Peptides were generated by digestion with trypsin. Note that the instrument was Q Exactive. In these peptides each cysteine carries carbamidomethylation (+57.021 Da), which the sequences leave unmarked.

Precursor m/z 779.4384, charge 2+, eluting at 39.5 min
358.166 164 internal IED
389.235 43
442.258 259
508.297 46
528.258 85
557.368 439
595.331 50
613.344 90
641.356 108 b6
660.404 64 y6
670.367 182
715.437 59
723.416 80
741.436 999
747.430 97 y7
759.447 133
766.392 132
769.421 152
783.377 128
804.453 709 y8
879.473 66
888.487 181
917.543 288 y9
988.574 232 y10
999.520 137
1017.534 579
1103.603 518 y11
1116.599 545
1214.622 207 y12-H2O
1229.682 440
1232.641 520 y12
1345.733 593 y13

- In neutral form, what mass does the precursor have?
  It is 1556.862 Da, since (m/z − 1.00728) × 2 gives that value.

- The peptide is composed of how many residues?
  A total of 15 residues.

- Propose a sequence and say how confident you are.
  IVIEDAIGSTGLELK
Estimated confidence: probable

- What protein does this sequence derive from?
  Cytochrome c biogenesis protein CCS1, chloroplastic (CCS1, Q9XIA4), residues 456 to 470; the same sequence is also encoded elsewhere (other genes: 3).

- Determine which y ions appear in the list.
  y6, y7, y8, y9, y10, y11, y12 and y13.

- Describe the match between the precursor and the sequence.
  Since the calculated m/z is 779.4403, the error works out to -2.5 ppm.

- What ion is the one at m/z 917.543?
  The m/z 917.543 peak is y9, meaning the last 9 residues (IGSTGLELK), charge 1+.